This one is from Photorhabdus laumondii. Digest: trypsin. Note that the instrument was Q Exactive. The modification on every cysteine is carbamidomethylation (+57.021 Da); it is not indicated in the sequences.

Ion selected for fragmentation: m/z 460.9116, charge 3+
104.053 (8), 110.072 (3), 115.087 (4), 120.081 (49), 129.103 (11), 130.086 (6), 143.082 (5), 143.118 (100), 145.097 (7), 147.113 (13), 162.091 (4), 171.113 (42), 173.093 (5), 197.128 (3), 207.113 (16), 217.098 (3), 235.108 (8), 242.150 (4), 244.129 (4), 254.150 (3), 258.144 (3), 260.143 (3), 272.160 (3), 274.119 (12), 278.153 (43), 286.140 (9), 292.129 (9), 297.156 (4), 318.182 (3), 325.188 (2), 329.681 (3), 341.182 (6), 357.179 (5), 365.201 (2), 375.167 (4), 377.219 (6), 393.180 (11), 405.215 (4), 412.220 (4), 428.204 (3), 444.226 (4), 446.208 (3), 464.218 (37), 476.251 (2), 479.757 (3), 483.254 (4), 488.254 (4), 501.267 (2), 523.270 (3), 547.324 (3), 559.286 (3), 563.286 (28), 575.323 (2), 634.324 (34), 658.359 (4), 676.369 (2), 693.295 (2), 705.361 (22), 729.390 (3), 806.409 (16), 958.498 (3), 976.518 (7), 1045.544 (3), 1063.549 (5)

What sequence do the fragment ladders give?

The neutral mass calculated from the precursor m/z 460.9116 and charge 3+ is 1379.713 Da.

The y ladder begins at 19.018 (water plus a proton) and is read from the C-terminus:
y1 147.113: +128.095 = K
y2 278.153: +131.040 = M
y3 393.180: +115.027 = D
y4 464.218: +71.038 = A
y5 563.286: +99.068 = V
y6 634.324: +71.038 = A
y7 705.361: +71.037 = A
y8 806.409: +101.048 = T
y10 976.518: +170.109 = a gap, perhaps A + V, or G + L/I
y11 1063.549: +87.031 = S
Remaining mass between the last y ion and MH+: 317.17 = a gap (residues unknown)

We read the b series from the N-terminus, starting from a proton (1.007):
b2 171.113: +170.106 = a gap, perhaps A + V, or G + L/I
b3 318.182: +147.069 = F
b4 405.215: +87.033 = S
b6 575.323: +170.108 = a gap, perhaps A + V, or G + L/I
b7 676.369: +101.046 = T

Together the steps give [170.106 Da]FS[170.108 Da]TAAVADMK, with each open stretch written as its mass.

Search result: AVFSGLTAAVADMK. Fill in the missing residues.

AV accounts for the 170.106 gap (calc. 170.106).
GL accounts for the 170.108 gap (calc. 170.106).
Peptide mass: 1379.712 Da (calculated).

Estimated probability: 99%
Ion assignments:
* 143.12 = a2+
* 120.08 = imm(F)
* 278.15 = y2+
* 171.11 = b2+
* 464.22 = y4+
* 634.32 = y6+
* 563.29 = y5+
* 705.36 = y7+
* 207.11 = int(FS-CO)
* 806.41 = y8+
* 147.11 = y1+
* 274.12 = int(FSG-H2O)
* 393.18 = y3+
* 129.10 = y1-H2O+
* 286.14 = int(VAD)
* 292.13 = int(FSG)
* 104.05 = imm(M)
* 235.11 = int(FS)
* 145.10 = int(TA-CO)
* 976.52 = y10+
* 377.22 = a4+
* 130.09 = y1-NH3+
* 357.18 = int(AVAD)
* 173.09 = int(TA)
* 1063.55 = y11+
* 143.08 = int(AA)
* 242.15 = int(AAV)
* 405.22 = b4+
* 658.36 = b7-H2O+
* 244.13 = int(TAA)
* 115.09 = int(AA-CO)
* 444.23 = b5-H2O+
* 375.17 = y3-H2O+
* 258.14 = int(SGL)
* 217.10 = int(FS-H2O)
* 446.21 = y4-H2O+
* 523.27 = y11-H2O++
* 729.39 = b8-H2O+
* 272.16 = int(GLT)
* 260.14 = y2-H2O+
* 1045.54 = y11-H2O+
* 547.32 = a6+
* 958.50 = y10-H2O+
* 479.76 = y10-H2O++
* 318.18 = b3+
* 254.15 = int(GLT-H2O)
* 676.37 = b7+
* 575.32 = b6+